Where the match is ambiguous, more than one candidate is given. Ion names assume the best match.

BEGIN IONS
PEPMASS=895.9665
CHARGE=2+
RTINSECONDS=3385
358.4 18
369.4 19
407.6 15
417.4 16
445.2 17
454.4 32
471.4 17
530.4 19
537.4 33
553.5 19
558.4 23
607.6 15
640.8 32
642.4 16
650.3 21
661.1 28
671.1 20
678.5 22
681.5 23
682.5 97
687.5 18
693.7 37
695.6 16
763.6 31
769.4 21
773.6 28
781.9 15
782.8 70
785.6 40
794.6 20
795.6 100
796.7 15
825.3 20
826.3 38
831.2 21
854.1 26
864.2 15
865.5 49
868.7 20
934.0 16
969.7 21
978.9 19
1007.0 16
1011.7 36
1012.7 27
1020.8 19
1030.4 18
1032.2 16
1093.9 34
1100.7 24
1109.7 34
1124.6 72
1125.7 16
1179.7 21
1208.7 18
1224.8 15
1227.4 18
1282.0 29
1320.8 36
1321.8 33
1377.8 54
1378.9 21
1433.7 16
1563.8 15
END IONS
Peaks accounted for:
ion	m/z
y6	795.6
y5	682.5
y9	1124.6
y13 2+	782.8
y12	1377.8
y11	1320.8
y8	1011.7
b10	1109.7
y11 iso1	1321.8
y3	454.4
y11 2+	661.1
y8 iso1	1012.7
y12 iso1	1378.9
b6-NH3	650.3
b4	471.4
y9 iso1	1125.7
y13	1563.8
y6 iso1	796.7
Candidate peptides:
1) INWGPVLTDLPMWDK(+6.02) | 99%
Mods: a heavy SILAC label on K15; Elemental formula: C78[13C]6H125N19O22S; Share of listed intensity explained: 41%; Bonds covered: 8 of 14; Precursor neutral mass: 1789.918 Da

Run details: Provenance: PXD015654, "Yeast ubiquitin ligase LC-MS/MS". The sample was obtained from Saccharomyces cerevisiae. The sample: material: cells; medium: synthetic complete medium (SILAC light/heavy); time: early logarithmic phase. The sample was digested using trypsin. Instrument and fragmentation method: LTQ Orbitrap Velos, CID. Expect fragment mass errors of up to 0.5 m/z.